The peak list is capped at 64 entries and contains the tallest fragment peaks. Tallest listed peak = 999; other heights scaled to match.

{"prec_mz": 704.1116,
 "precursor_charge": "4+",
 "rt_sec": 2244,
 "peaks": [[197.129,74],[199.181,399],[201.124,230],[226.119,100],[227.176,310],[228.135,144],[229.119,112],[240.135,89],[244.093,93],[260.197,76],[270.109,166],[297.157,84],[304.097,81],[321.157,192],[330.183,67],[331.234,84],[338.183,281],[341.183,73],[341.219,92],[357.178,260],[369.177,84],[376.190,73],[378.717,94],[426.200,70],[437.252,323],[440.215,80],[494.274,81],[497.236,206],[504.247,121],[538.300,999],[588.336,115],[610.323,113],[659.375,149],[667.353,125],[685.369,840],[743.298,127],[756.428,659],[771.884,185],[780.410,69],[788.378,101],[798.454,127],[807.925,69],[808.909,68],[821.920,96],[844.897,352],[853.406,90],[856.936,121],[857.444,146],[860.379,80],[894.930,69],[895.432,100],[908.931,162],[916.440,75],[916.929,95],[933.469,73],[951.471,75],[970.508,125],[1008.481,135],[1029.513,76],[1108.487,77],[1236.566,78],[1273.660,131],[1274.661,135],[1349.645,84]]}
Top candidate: LDQFYLKLDHPGDVAMGDLFTVYR (0.90)
Modifications: none
Elemental formula: C130H193N31O37S
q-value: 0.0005
From protein: OmpA-like domain-containing protein (NITMOv2_0169, A0A0K2G6X2)
Residues: 74-97
Precursor neutral mass: 2812.417 Da
Stretches of unproven order: L1-D2, Y5-H10, P11-D13, V14-A15, G17-D18, Y23-R24
Ion assignments:
- y2+, 338.183
- y3+, 437.252
- y4+, 538.300
- y5+, 685.369
- y6+, 798.454
- y8+, 970.508
- b2+, 229.119
- b3+, 357.178
- b4+, 504.247
- b10+, 1273.660
- b13++, 771.884
- b15++, 856.936
- b18++, 1008.481
- y2-NH3+, 321.157
- y5-H2O+, 667.353
- a2+, 201.124
- int. DQ, 244.093
- int. PGD, 270.109
- int. MGD, 304.097
- int. PGDV, 369.177
- int. DLF, 376.190
- int. PGDVA, 440.215
- int. KLDH, 494.274
- b15++ M+1, 857.444
- b10+ M+1, 1274.661

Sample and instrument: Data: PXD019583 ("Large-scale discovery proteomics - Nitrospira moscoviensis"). The biological material was derived from Nitrospira moscoviensis. Sample details: strain: M-1; genome: NZ_CP011801.1; material: cells; medium: NOB mineral salts medium with nitrite; setting: membrane bioreactor, steady state; extract: membrane protein fraction (DDM solubilised). The proteins had been digested by trypsin. Run on Q Exactive.